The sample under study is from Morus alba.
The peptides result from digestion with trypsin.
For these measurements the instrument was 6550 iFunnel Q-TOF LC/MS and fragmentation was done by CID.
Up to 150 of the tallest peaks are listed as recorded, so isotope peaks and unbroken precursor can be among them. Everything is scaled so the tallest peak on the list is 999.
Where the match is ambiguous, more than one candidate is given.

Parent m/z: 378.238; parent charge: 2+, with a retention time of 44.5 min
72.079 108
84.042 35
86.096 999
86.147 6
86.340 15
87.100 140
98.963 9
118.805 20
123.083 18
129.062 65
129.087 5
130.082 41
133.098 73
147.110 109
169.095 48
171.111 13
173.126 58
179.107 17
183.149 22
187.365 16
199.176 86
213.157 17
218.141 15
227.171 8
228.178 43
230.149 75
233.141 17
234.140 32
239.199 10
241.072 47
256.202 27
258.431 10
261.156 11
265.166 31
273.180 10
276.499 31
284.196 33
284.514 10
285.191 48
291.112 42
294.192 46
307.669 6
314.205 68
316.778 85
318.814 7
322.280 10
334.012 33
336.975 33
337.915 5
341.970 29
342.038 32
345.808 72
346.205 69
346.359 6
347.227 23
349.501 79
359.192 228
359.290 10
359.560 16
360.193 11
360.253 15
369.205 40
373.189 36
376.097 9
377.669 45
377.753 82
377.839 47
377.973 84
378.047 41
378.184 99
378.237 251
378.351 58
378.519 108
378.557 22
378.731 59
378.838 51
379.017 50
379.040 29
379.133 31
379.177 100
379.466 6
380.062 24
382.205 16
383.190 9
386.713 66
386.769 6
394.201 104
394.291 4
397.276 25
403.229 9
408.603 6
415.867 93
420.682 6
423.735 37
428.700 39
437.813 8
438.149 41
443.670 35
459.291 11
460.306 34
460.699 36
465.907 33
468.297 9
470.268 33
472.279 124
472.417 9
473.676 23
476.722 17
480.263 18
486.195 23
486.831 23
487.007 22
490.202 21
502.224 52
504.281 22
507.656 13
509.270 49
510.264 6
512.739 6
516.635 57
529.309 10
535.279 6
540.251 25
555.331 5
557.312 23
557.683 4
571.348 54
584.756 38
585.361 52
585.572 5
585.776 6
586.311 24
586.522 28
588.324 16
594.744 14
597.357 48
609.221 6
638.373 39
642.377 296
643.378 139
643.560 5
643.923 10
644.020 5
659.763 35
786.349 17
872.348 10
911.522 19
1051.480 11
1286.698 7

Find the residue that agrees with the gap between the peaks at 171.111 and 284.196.
Observed difference: 113.085. Matching residue: leucine or isoleucine (L/I). Residue mass: 113.084.

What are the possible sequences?
LGLIDPK, 0.95

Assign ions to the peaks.
m/z 147.110: y1
m/z 359.192: y3
m/z 472.279: y4
m/z 585.361: y5
m/z 642.377: y6
m/z 171.111: b2
m/z 284.196: b3
m/z 397.276: b4
m/z 256.202: a3
m/z 378.237: prec++
m/z 86.096: imm(L/I)
m/z 87.100: imm(L/I) iso1
m/z 360.193: y3 iso1
m/z 643.378: y6 iso1